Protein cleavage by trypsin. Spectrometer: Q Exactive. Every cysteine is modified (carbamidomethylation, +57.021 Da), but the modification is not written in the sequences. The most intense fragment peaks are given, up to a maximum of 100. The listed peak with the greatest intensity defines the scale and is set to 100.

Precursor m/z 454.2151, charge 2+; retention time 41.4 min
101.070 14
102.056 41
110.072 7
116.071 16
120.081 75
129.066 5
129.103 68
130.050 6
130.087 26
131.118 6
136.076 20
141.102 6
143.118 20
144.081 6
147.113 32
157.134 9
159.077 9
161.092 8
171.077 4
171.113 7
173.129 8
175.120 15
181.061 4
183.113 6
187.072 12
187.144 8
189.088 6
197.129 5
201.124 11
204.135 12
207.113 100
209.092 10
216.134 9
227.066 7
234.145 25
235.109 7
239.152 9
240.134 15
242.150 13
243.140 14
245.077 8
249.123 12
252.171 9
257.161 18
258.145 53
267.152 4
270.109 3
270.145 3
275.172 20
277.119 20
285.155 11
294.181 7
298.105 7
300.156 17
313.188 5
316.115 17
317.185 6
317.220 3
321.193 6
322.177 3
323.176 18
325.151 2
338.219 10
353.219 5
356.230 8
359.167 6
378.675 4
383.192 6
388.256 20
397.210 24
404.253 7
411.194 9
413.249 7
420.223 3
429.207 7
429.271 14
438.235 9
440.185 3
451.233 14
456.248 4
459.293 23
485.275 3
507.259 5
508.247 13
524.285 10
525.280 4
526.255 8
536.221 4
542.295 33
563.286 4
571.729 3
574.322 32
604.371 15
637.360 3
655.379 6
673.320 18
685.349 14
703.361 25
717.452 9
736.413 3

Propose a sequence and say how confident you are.
SFFEYSK (confidence 0.98)

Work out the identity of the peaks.
- 102.056: imm E
- 120.081: imm F
- 129.103: y1-H2O
- 130.087: y1-NH3
- 136.076: imm Y
- 147.113: y1
- 207.113: a2
- 216.134: y2-H2O
- 234.145: y2
- 235.109: b2
- 397.210: y3
- 440.185: FEY internal
- 508.247: y4-H2O
- 526.255: y4
- 673.320: y5
Looks chimeric with: NKLEGLEDALQK (3+), giving y2 275.172, b3 356.230, y3 388.256, y4 459.293, b4 485.275, b5 542.295, y5 574.322, b6 655.379, y6 703.361